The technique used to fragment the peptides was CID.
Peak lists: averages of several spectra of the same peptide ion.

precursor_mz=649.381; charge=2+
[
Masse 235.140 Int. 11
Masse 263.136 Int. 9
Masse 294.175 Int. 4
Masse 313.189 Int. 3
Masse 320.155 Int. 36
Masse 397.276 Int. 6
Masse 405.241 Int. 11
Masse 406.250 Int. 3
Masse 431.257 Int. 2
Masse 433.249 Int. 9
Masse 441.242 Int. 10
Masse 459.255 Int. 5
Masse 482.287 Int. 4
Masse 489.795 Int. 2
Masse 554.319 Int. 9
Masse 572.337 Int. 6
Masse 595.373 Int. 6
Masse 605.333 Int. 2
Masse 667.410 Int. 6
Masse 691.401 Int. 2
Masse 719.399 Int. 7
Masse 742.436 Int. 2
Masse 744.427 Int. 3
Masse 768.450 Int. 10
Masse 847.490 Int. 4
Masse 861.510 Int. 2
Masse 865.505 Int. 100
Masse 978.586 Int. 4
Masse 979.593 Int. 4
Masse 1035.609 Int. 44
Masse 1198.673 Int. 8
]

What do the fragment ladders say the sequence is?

Precursor m/z 649.381 at 2+ works out to 1296.747 Da neutral mass.

y ions, from the C-terminus, starting at water plus a proton (19.018):
y2 294.175: +275.157 = a gap that could be F + K
y3 441.242: +147.067 = F
y4 554.319: +113.077 = L/I
y5 667.410: +113.091 = L/I
y6 768.450: +101.040 = T
y7 865.505: +97.055 = P
y8 978.586: +113.081 = L/I
y9 1035.609: +57.023 = G
y10 1198.673: +163.064 = Y
Subtracting the last y ion from MH+: 99.08 = V

b fragments, read from the N-terminus, starting with one proton (1.007):
b2 263.136: +262.129 = a gap that could be V + Y
b3 320.155: +57.019 = G
b4 433.249: +113.094 = L/I
b 744.427: +311.178 = residues not identified by this step

Together the steps give VYGLPTLLF[275.157 Da], with each open stretch written as its mass. Read L as L or I.

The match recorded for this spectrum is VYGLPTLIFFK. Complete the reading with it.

275.157 Da is FK, whose residues add up to 275.163.
The whole peptide comes to 1296.748 Da, against 1296.747 measured.

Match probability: 99%
Fragment matches: 294.175 y2 | 441.242 y3 | 554.319 y4 | 667.410 y5 | 768.450 y6 | 865.505 y7 | 978.586 y8 | 489.795 y8²⁺ | 1035.609 y9 | 1198.673 y10 | 263.136 b2 | 320.155 b3 | 433.249 b4 | 744.427 b7 | 847.490 y7-H2O | 235.140 a2 | 405.241 a4 | 572.337 internal PTLIF | 719.399 internal PTLIFF | 406.250 a4+i | 979.593 y8+i